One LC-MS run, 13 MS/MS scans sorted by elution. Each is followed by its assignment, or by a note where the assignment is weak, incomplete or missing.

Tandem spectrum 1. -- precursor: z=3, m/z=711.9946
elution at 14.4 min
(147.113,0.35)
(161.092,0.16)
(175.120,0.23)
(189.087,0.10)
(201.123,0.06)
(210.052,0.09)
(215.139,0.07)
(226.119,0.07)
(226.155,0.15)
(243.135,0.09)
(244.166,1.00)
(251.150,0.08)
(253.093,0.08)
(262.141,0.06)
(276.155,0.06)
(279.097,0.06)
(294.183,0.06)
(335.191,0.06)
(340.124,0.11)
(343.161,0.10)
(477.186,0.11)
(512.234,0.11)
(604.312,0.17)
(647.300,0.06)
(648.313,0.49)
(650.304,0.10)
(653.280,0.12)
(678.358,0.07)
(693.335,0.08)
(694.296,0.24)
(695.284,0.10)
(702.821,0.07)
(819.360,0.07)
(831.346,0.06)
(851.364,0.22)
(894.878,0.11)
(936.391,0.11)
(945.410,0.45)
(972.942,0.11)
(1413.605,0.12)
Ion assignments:
* 147.113 = y1
* 244.166 = y2
* 972.942 = y19²⁺
* 189.087 = b2
* 819.360 = b17²⁺
* 945.410 = b19²⁺
* 226.155 = y2-H2O
* 936.391 = b19-H2O²⁺
* 161.092 = a2
* 253.093 = int. DH
* 340.124 = int. DHS
* 477.186 = int. DHSH
Sequences that fit:
1. TSGGASPREESPAADHSHDPK with an M+1 precursor 0.90
Calculated monoisotopic mass: 2131.9519 Da | Share of listed intensity explained: 47% | Bond coverage: 4 of 20 | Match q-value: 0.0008 | Protein: J domain-containing protein (dnj-14, E5QCE7) | Protein's organism: Caenorhabditis elegans | Observed mass: 2132.962 Da (M+1 peak)

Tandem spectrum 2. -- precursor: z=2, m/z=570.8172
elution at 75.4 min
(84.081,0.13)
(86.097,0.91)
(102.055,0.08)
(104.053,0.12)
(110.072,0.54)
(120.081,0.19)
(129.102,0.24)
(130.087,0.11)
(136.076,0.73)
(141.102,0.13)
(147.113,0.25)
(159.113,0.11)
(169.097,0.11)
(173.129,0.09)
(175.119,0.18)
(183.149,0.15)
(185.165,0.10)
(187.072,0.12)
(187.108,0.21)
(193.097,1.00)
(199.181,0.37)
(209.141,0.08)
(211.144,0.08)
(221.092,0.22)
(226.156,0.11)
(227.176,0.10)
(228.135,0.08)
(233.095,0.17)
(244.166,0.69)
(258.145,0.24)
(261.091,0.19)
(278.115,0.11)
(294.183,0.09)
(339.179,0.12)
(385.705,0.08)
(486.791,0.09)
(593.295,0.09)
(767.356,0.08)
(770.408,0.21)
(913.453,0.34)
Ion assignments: nothing assigned
Sequences that fit: no confident match
Observed mass: 1139.620 Da

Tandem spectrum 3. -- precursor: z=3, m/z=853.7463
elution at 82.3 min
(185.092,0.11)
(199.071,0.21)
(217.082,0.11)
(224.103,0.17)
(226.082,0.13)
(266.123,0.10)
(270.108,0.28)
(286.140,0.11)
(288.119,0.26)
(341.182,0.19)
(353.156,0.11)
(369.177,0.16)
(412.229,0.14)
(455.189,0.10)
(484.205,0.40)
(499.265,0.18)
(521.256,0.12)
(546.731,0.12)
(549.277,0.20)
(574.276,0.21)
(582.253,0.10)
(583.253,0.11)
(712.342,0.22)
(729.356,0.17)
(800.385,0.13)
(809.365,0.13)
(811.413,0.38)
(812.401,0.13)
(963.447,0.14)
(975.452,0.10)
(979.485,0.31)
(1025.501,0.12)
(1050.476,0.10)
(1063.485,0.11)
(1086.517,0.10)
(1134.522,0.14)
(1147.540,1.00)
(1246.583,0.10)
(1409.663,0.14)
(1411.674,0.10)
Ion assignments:
* 412.229 = y3
* 499.265 = y4
* 729.356 = y6
* 800.385 = y7
* 963.447 = y8
* 1050.476 = y9
* 1147.540 = y10
* 574.276 = y10²⁺
* 1246.583 = y11
* 1409.663 = y12
* 979.485 = y17²⁺
* 1086.517 = y19²⁺
* 217.082 = b2
* 288.119 = b3
* 1411.674 = b13
* 199.071 = b2-H2O
* 270.108 = b3-H2O
* 369.177 = b4-H2O
* 484.205 = b5-H2O
* 185.092 = int. PS
* 266.123 = int. HQ
* 286.140 = int. AVD
* 353.156 = int. SHQ
* 455.189 = int. TESH
* 549.277 = int. PVSHQ
* 712.342 = int. PVSHQY
Sequences that fit:
1. ESAVDVPVSHQYVPSYATESHQK with an M+1 precursor 0.99
Calculated monoisotopic mass: 2557.2085 Da | Share of listed intensity explained: 72% | Bond coverage: 13 of 22 | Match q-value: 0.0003 | Protein: Na(+)/H(+) exchange regulatory cofactor-like protein nrfl-1 (nrfl-1, G5EDM4) | Protein's organism: Caenorhabditis elegans | Observed mass: 2558.217 Da (M+1 peak)

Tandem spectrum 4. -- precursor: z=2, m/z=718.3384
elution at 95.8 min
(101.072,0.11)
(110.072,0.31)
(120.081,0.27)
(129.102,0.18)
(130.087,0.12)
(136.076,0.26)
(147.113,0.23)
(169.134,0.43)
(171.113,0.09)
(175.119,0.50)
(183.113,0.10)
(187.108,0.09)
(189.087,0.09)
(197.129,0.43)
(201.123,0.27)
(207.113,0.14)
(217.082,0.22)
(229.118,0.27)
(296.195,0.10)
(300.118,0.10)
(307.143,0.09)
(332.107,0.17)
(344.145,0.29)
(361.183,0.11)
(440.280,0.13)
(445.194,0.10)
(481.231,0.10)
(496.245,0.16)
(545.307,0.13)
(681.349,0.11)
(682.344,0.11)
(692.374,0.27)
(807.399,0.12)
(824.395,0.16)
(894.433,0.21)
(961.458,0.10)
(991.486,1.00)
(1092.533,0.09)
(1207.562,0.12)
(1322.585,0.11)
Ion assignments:
* 175.119 = y1
* 824.395 = y6
* 961.458 = y7
* 481.231 = y7²⁺
* 110.072 = imm(H)
* 120.081 = imm(F)
Sequences that fit:
1. TGSDLHFEFPER with an M+1 precursor 0.65
2. another sequence or form 0.35
Observed mass: 1434.662 Da (M+1 peak)

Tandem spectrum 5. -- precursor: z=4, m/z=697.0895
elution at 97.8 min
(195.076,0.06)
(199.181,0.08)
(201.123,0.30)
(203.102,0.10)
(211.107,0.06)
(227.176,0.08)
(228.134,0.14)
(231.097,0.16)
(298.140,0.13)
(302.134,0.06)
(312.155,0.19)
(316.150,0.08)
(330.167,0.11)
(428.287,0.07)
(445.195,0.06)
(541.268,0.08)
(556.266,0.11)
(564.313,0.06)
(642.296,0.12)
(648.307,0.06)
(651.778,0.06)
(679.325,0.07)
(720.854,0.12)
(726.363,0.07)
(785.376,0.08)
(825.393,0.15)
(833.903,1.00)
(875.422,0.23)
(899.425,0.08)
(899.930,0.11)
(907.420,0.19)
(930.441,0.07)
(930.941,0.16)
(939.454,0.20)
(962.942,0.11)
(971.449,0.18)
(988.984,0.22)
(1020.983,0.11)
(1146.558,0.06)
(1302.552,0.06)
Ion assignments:
* 720.854 = y11²⁺
* 785.376 = y12²⁺
* 833.903 = y13²⁺
* 556.266 = y13³⁺
* 907.420 = y14²⁺
* 971.449 = y15²⁺
* 1020.983 = y16²⁺
* 201.123 = b2
* 330.167 = b3
* 825.393 = y13-NH3²⁺
* 875.422 = y14-CH4SO²⁺
* 939.454 = y15-CH4SO²⁺
* 962.942 = y15-NH3²⁺
* 988.984 = y16-CH4SO²⁺
* 312.155 = b3-H2O
* 726.363 = b7-H2O
* 203.102 = int. TE-CO
* 228.134 = int. VQ
* 231.097 = int. TE
* 298.140 = int. DSI-H2O
* 302.134 = int. VDS
* 316.150 = int. DSI
* 445.195 = int. TEVD
Sequences that fit:
1. VTEVDSIVQM(ox)PEMNHQEVEELRR with an M+1 precursor 0.90
Calculated monoisotopic mass: 2783.3218 Da | Share of listed intensity explained: 76% | Bond coverage: 8 of 22 | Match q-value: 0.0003 | Protein: SKN-1 Dependent Zygotic transcript (sdz-27, Q93932) | Protein's organism: Caenorhabditis elegans | Observed mass: 2784.329 Da (M+1 peak)

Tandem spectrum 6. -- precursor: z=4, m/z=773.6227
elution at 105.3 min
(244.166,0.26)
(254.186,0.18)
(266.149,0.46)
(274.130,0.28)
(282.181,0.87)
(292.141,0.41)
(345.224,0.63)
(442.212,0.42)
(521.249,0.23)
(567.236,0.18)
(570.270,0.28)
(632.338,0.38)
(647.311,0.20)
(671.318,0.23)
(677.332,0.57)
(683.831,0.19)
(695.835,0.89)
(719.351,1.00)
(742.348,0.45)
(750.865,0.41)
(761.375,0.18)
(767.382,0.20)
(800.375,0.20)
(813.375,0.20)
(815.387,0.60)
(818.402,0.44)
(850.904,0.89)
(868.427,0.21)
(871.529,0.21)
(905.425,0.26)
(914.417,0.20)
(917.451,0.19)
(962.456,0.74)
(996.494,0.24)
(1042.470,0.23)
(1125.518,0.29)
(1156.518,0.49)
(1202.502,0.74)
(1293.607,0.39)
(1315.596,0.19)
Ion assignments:
* 345.224 = y3
* 266.149 = y5²⁺
* 632.338 = y6
* 761.375 = y7
* 818.402 = y8
* 905.425 = y9
* 962.456 = y10
* 1125.518 = y11
* 1293.607 = y13
* 647.311 = y13²⁺
* 695.835 = y14²⁺
* 292.141 = b3
* 677.332 = b13²⁺
* 750.865 = b14²⁺
* 815.387 = b15²⁺
* 850.904 = b16²⁺
* 274.130 = b3-H2O
* 742.348 = b14-NH3²⁺
Sequences that fit:
1. GPHPTEELHVAGQFEAPPAYGSGETADGLR with an M+1 precursor 0.90
Calculated monoisotopic mass: 3089.4479 Da | Share of listed intensity explained: 54% | Bond coverage: 14 of 29 | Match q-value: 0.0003 | Protein: GRAM domain-containing protein (wbp-2, Q18966) | Protein's organism: Caenorhabditis elegans | Observed mass: 3090.462 Da (M+1 peak)

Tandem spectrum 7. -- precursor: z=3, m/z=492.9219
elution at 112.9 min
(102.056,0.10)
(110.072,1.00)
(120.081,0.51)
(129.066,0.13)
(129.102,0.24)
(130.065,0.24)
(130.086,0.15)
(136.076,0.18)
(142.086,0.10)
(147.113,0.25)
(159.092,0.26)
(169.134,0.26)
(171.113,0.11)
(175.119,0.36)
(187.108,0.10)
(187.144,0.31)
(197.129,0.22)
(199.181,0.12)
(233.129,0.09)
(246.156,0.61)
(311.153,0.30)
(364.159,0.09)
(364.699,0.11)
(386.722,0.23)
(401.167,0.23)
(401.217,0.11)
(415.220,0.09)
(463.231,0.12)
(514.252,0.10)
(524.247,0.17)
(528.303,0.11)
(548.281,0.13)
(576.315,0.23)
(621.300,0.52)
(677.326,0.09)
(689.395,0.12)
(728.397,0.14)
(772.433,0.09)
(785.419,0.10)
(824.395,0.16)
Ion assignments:
* 175.119 = y1
* 246.156 = y2
* 524.247 = y4
* 621.300 = y5
* 311.153 = y5²⁺
* 415.220 = b3
* 528.303 = b4
* 785.419 = b6
* 136.076 = imm(Y)
* 159.092 = imm(W)
Sequences that fit:
1. K(cm)DLLWAAPYDAR 0.70
2. another sequence or form 0.30
Observed mass: 1475.744 Da

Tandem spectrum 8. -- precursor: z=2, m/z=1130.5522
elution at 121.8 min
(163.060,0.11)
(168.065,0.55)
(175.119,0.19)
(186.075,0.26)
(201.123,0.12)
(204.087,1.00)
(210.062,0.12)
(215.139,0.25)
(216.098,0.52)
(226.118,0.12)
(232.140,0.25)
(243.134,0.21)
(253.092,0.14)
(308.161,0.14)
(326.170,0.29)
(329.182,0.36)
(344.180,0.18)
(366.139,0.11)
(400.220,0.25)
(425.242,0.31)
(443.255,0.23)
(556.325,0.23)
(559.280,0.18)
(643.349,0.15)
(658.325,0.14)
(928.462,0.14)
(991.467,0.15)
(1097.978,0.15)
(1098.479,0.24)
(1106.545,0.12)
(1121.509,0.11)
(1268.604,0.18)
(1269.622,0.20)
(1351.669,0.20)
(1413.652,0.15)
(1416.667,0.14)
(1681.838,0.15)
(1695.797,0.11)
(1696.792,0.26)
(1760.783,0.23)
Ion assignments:
* 175.119 = y1
* 232.140 = y2
* 556.325 = y5
* 643.349 = y6
* 991.467 = y9
* 216.098 = b2
* 329.182 = b3
* 400.220 = b4
Sequences that fit:
1. SQLAVDQTFYLSNM(ox)SPQVGR with an M+3 precursor 0.65
2. SQLAVDQ(deam)TFYLSNM(ox)SPQVGR with an M+2 precursor 0.10
3. SQLAVDQTFYLSN(deam)M(ox)SPQVGR with an M+2 precursor 0.10
4. another sequence or form 0.15
Protein: Endonuclease G, mitochondrial (cps-6, Q95NM6) | Protein's organism: Caenorhabditis elegans | Observed mass: 2259.090 Da (M+3 peak)

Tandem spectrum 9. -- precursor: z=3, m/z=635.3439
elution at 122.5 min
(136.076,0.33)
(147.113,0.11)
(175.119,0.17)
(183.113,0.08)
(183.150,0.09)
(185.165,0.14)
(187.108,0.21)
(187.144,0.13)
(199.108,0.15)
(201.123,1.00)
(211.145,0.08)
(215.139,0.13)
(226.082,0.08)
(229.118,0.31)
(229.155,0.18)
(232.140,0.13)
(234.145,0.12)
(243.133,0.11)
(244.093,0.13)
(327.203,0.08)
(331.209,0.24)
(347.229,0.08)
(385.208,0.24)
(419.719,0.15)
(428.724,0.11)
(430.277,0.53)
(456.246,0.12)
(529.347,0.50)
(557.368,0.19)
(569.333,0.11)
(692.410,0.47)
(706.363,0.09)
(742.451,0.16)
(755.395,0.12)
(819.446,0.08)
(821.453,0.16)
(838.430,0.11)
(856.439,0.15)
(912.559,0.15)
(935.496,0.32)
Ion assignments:
* 175.119 = y1
* 232.140 = y2
* 331.209 = y3
* 430.277 = y4
* 529.347 = y5
* 692.410 = y6
* 821.453 = y7
* 935.496 = y8
* 199.108 = b2
* 385.208 = b3
* 456.246 = b4
* 569.333 = b5
* 755.395 = b7
* 856.439 = b8
* 428.724 = b8²⁺
* 838.430 = b8-H2O
* 419.719 = b8-H2O²⁺
* 187.144 = int. TL-CO
* 215.139 = int. TL
* 226.082 = int. NE-H2O
* 244.093 = int. NE
* 136.076 = imm(Y)
Sequences that fit:
1. PTK(cm)ALGETLNEYVVVGR 0.70
2. another sequence or form 0.30
Observed mass: 1903.010 Da

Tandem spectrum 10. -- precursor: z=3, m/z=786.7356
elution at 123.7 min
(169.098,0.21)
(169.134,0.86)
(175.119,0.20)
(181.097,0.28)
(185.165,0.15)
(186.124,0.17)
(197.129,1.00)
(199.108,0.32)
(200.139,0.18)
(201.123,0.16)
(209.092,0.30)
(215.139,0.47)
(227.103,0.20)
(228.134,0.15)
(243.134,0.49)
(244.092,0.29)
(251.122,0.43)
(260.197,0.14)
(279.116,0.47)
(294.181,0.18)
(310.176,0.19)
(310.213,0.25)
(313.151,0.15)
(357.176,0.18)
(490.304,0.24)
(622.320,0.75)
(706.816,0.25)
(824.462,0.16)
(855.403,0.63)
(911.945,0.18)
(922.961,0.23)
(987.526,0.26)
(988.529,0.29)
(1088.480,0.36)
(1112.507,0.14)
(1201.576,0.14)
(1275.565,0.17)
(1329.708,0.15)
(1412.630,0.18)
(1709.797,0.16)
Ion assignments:
* 310.176 = y2
* 622.320 = y5
* 1112.507 = y10
* 1275.565 = y11
* 1412.630 = y12
* 706.816 = y12²⁺
* 1709.797 = y15
* 855.403 = y15²⁺
* 911.945 = y16²⁺
* 227.103 = b2
* 209.092 = b2-H2O
* 199.108 = a2
* 310.213 = int. IPV
* 313.151 = int. PTN
Sequences that fit:
1. EPIPVIPTVHYNM(diox)GGVPTNYK 0.40
2. another sequence or form 0.60
Observed mass: 2357.185 Da

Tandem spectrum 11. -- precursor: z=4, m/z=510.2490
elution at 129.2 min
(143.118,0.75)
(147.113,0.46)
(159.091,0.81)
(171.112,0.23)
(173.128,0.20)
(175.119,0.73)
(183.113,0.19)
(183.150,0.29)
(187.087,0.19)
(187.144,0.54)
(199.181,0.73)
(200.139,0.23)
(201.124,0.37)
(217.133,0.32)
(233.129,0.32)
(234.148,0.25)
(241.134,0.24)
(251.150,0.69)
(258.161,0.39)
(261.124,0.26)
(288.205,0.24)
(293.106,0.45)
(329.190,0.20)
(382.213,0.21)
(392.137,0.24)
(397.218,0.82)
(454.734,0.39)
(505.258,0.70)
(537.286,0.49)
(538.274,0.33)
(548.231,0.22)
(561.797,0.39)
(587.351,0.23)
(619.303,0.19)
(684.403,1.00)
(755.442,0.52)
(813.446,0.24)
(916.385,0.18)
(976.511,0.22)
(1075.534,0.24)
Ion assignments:
* 175.119 = y1
* 397.218 = y6²⁺
* 454.734 = y7²⁺
* 505.258 = y8²⁺
* 561.797 = y9²⁺
* 619.303 = y10²⁺
* 251.150 = b2
Sequences that fit:
1. LHFIEC(cam)DLTDFESVRR with an M+1 precursor 0.90
Calculated monoisotopic mass: 2035.9786 Da | Share of listed intensity explained: 25% | Bond coverage: 7 of 15 | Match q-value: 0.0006 | Protein: DeHydrogenases, Short chain (dhs-22, Q9XVS9) | Protein's organism: Caenorhabditis elegans | Observed mass: 2036.967 Da (M+1 peak)

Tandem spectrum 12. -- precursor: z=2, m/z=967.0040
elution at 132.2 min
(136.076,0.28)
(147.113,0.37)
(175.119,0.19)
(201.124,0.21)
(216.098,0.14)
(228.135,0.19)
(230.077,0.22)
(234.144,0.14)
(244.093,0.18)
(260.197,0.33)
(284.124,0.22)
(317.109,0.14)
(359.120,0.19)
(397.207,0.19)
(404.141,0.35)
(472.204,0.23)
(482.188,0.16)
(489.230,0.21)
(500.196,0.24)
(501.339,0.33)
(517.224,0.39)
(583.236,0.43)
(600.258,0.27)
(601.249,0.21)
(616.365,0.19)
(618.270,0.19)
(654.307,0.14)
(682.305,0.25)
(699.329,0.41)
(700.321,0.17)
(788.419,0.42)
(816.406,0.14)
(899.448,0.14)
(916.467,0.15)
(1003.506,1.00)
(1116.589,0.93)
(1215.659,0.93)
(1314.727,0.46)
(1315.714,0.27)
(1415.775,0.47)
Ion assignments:
* 147.113 = y1
* 260.197 = y2
* 501.339 = y4
* 616.365 = y5
* 788.419 = y7
* 916.467 = y8
* 1003.506 = y9
* 1116.589 = y10
* 1215.659 = y11
* 1314.727 = y12
* 1415.775 = y13
* 404.141 = b4
* 517.224 = b5
* 618.270 = b6
* 816.406 = b8
* 899.448 = y8-NH3
* 500.196 = b5-NH3
* 600.258 = b6-H2O
* 601.249 = b6-NH3
* 699.329 = b7-H2O
* 700.321 = b7-NH3
* 489.230 = a5
* 201.124 = int. TV
* 216.098 = int. SQ
* 228.135 = int. NL
* 230.077 = int. DN
* 244.093 = int. DQ
* 317.109 = int. SDN
* 359.120 = int. DDQ
* 472.204 = int. DDQI
Sequences that fit:
1. SSDNLTVVISQGDDQILK with an M+1 precursor 0.99
Calculated monoisotopic mass: 1930.9848 Da | Share of listed intensity explained: 81% | Bond coverage: 12 of 17 | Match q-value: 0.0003 | Protein: Glycosyl hydrolase family 63 C-terminal domain-containing protein (CELE_R03E9.2, Q21662) | Protein's organism: Caenorhabditis elegans | Observed mass: 1931.993 Da (M+1 peak)

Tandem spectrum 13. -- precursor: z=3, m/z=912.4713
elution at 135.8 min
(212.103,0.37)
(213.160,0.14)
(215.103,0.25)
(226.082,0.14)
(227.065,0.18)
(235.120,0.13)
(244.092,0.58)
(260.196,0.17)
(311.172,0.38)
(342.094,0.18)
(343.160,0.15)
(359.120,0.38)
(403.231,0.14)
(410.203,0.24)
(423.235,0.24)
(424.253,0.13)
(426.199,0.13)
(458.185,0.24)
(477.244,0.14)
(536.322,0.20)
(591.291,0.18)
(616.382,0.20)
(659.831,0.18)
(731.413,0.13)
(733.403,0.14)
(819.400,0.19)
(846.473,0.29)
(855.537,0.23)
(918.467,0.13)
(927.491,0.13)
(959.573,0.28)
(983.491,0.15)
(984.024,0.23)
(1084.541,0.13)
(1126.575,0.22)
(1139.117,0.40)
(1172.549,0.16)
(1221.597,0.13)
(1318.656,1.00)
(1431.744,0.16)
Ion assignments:
* 260.196 = y2
* 616.382 = y5
* 731.413 = y6
* 983.491 = y8
* 1084.541 = y9
* 1221.597 = y10
* 1318.656 = y11
* 659.831 = y11²⁺
* 1431.744 = y12
* 927.491 = y16²⁺
* 984.024 = y17²⁺
* 1139.117 = y20²⁺
* 215.103 = b2
* 343.160 = b3
* 458.185 = b4
* 918.467 = y16-H2O²⁺
* 1172.549 = b11-H2O
* 212.103 = int. PN
* 213.160 = int. VI
* 235.120 = int. PH
* 244.092 = int. DQ
* 311.172 = int. PNV
* 359.120 = int. DQD
* 423.235 = int. ITAH
* 424.253 = int. PNVI
* 426.199 = int. DPNV
Sequences that fit:
1. VDQDPNVITAHLIPHTHDDLGWIK with an M+1 precursor 0.99
Calculated monoisotopic mass: 2733.3875 Da | Share of listed intensity explained: 70% | Bond coverage: 13 of 23 | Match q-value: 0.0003 | Protein: Alpha-mannosidase (aman-1, Q20829) | Protein's organism: Caenorhabditis elegans | Observed mass: 2734.392 Da (M+1 peak)

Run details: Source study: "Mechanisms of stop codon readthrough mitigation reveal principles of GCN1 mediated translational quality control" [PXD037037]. Species in the dataset: Caenorhabditis elegans and Homo sapiens. The enzyme used for digestion was trypsin. Acquisition: HCD on Q Exactive HF.